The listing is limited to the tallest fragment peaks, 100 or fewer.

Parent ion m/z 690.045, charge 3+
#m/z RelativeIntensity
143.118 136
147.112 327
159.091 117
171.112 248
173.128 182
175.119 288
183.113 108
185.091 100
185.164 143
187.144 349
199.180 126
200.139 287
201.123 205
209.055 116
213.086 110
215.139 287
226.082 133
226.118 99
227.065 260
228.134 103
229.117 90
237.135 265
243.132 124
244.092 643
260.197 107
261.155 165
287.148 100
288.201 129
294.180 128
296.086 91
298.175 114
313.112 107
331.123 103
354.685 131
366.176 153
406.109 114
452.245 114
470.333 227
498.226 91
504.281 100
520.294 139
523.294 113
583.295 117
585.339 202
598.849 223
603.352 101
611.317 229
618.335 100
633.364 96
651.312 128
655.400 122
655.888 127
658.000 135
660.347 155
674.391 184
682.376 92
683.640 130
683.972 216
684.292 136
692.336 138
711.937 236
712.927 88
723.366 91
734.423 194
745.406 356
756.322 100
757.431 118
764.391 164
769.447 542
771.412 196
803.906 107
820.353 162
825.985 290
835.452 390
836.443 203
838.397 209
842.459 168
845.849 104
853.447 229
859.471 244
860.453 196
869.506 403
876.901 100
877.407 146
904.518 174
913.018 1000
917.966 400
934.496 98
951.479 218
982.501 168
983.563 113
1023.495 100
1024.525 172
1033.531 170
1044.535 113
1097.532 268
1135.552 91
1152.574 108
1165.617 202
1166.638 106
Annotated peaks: 147.112 (y_1); 183.113 (y_3++); 226.082 (b_2-H2O); 227.065 (b_2-NH3); 244.092 (b_2); 294.180 (y_2); 313.112 (b_3-H2O); 331.123 (b_3); 452.245 (y_4); 523.294 (y_5); 583.295 (b_11-NH3++); 598.849 (y_11++); 655.400 (y_12++); 660.347 (y_6); 711.937 (y_13++); 769.447 (y_14++); 825.985 (y_15++); 869.506 (y_16++); 904.518 (y_17-NH3++); 913.018 (y_17++); 983.563 (y_9)
Sequence: DQSSIDLIGRPLIHASAFK [0.99]
Modifications: none
Formula: C92H150N26O28
Theoretical neutral mass: 2067.1113 Da
Intensity explained: 30%
Bonds covered: 14 of 18
Residues the ladder does not order: D1-Q2, G9-R10, P11-I13

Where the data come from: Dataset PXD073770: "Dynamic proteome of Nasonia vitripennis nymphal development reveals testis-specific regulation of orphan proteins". Biological source: Nasonia vitripennis. Digestion of the proteins employed trypsin. Analysis was carried out on Q Exactive HF.